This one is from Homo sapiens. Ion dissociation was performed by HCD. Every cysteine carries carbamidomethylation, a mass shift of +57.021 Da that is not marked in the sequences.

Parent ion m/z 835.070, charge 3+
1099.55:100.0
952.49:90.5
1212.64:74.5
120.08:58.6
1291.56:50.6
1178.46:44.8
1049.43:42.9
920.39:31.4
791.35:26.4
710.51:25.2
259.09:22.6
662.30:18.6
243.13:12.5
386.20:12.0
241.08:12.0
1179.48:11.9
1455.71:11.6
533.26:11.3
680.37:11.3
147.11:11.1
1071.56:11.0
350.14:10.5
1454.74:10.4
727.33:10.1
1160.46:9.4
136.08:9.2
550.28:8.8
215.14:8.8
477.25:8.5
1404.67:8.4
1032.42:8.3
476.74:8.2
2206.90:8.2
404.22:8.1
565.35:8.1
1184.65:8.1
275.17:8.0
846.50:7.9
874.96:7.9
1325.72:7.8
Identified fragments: y1 at 147.11; y2 at 275.17; y3 at 404.22; y4 at 533.26; y5 at 662.30; y6 at 791.35; y7 at 920.39; y8 at 1049.43; y9 at 1178.46; y10 at 1291.56; y11 at 1404.67; b12 at 1212.64; y3-H2O at 386.20; y8-NH3 at 1032.42; y9-H2O at 1160.46; internal LE-CO at 215.14; internal EE-H2O at 241.08; internal LE at 243.13; internal EE at 259.09; imm(F) at 120.08
Possible identities:
* (+42.01)-APKIIDTGGGFILEEEEEEEQK [85%]
Mods: acetylation on the N-terminus
Intensity explained: 56%
Bonds covered: 11 of 21
Protein's organism: Homo sapiens
Order not shown by the fragments: A1-F11